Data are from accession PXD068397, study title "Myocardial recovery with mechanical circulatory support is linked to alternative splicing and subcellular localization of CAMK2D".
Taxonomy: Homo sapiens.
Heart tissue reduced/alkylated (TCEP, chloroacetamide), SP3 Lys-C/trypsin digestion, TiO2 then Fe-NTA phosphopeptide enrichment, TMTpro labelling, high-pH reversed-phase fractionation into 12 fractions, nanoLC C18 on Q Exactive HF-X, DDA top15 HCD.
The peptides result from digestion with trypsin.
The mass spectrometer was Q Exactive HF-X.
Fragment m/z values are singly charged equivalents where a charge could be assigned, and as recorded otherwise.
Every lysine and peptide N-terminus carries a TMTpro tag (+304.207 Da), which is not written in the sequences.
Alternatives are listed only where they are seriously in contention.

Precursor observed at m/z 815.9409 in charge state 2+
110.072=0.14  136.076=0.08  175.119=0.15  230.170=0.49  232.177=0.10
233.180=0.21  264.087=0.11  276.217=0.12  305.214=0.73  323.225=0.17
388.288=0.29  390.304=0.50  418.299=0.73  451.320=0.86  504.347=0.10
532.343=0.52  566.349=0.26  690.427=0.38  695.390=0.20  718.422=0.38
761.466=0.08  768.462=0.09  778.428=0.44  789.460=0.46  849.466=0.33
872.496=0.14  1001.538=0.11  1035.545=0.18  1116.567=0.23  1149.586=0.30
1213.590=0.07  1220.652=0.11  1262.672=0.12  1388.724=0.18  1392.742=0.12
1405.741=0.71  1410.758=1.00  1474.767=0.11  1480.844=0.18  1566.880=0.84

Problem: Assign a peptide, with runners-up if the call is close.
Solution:
#1 INWAM(+15.99)EDK (confidence 99%)

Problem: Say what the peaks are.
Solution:
  451.320 y_1
  566.349 y_2
  695.390 y_3
  1213.590 y_7
  418.299 b_1
  532.343 b_2
  718.422 b_3
  789.460 b_4
  778.428 y_4-CH4SO
  849.466 y_5-CH4SO
  1035.545 y_6-CH4SO
  1149.586 y_7-CH4SO
  872.496 b_5-CH4SO
  1001.538 b_6-CH4SO
  1116.567 b_7-CH4SO
  390.304 a_1
  504.347 a_2
  690.427 a_3
  761.466 a_4
  305.214 cleaved tag

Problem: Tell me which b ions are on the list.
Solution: b1, b2, b3 and b4.

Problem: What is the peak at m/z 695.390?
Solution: The peak at m/z 695.390 is the ion y_3, which here means the last 3 residues (EDK), charge 1+.

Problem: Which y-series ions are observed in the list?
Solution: y1, y2, y3 and y7.

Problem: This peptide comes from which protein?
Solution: Thioredoxin-like protein 4A (TXNL4A, P83876), residues 102 to 109.